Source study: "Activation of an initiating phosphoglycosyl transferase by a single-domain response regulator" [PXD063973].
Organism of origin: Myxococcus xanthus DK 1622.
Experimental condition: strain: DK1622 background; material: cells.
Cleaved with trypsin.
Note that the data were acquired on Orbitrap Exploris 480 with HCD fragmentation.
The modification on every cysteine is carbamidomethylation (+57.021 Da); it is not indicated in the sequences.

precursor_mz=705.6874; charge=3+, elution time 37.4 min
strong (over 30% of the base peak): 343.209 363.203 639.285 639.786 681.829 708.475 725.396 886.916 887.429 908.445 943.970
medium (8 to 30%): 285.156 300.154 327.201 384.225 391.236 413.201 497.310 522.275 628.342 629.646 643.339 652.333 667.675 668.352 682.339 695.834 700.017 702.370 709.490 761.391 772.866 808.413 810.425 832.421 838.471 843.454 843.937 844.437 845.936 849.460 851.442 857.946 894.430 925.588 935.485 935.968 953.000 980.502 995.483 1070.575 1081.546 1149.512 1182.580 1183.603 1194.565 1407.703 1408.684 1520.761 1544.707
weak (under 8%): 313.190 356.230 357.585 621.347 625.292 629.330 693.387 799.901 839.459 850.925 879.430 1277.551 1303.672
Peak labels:
343.209 y3
943.970 y18++
725.396 y7
363.203 y7++
908.445 y17++
844.437 y16++ isotope
843.937 y16++
629.646 y18+++
300.154 b3
700.017 p-NH3+++
808.413 y15++
838.471 y8
1149.512 b11
628.342 y6
1544.707 b15
799.901 y15-NH3++
Proposed peptide: DIAEANAELLAQLPGIDPAR + a potassium ion in place of a proton (+37.956 Da) (site open) - probable
Protein: Transcription termination/antitermination protein NusA (nusA, Q1DAM8)
Protein positions: 413-432
Organism: Myxococcus xanthus